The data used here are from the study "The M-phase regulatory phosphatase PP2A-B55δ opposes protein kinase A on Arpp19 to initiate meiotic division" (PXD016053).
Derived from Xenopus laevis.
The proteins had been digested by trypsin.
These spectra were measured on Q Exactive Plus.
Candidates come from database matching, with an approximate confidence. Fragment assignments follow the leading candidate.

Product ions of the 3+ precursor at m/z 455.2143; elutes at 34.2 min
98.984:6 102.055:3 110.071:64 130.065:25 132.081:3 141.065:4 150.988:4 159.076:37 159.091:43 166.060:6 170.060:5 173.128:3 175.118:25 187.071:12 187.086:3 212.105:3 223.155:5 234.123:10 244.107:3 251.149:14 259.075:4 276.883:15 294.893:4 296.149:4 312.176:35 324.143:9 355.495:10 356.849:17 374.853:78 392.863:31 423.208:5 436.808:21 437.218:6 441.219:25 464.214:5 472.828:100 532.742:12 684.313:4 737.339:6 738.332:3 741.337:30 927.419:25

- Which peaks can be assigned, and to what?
  E immonium at 102.055, H immonium at 110.071, a2 at 159.076, W immonium at 159.091, y1 at 175.118, b2 at 187.071, y3-H2O++ at 212.105, int LH-CO at 223.155, int WG at 244.107, int LH at 251.149, int HW-CO at 296.149, y2 at 312.176, int HW at 324.143, y8+++ at 355.495, y3-H2O at 423.208, b4 at 437.218, y3 at 441.219, y7++ at 464.214, y8++ at 532.742, y5 at 684.313, b7 at 737.339, y6 at 741.337, y7 at 927.419

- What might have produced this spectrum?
  DALHWGGWEHR [0.99]